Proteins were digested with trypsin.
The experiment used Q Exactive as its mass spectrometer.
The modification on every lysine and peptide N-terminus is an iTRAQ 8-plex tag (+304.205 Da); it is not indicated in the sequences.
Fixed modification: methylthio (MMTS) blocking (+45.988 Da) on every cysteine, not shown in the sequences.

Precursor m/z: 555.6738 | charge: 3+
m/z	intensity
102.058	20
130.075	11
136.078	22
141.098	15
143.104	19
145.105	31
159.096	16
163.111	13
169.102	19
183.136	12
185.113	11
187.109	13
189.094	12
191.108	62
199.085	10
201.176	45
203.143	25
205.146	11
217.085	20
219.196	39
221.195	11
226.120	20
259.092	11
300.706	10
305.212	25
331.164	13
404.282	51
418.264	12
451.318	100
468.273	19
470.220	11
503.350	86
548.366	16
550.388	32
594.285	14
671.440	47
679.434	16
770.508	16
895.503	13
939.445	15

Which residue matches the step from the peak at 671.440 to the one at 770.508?
gap=99.068; residue=valine (V); residue mass=99.068

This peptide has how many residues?
Length: 10 residues.

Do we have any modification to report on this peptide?
No reportable modification.

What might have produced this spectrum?
VVPAVSEEVK
P(correct): 99%

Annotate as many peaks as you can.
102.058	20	unknown
130.075	11	unknown
136.078	22	unknown
141.098	15	unknown
143.104	19	unknown
145.105	31	unknown
159.096	16	unknown
163.111	13	unknown
169.102	19	unknown
183.136	12	unknown
185.113	11	unknown
187.109	13	unknown
189.094	12	unknown
191.108	62	unknown
199.085	10	unknown
201.176	45	unknown
203.143	25	unknown
205.146	11	unknown
217.085	20	unknown
219.196	39	unknown
221.195	11	unknown
226.120	20	unknown
259.092	11	unknown
300.706	10	unknown
305.212	25	intact tag
331.164	13	unknown
404.282	51	b1
418.264	12	unknown
451.318	100	y1
468.273	19	unknown
470.220	11	unknown
503.350	86	b2
548.366	16	unknown
550.388	32	y2
594.285	14	unknown
671.440	47	b4
679.434	16	y3
770.508	16	b5
895.503	13	y5
939.445	15	unknown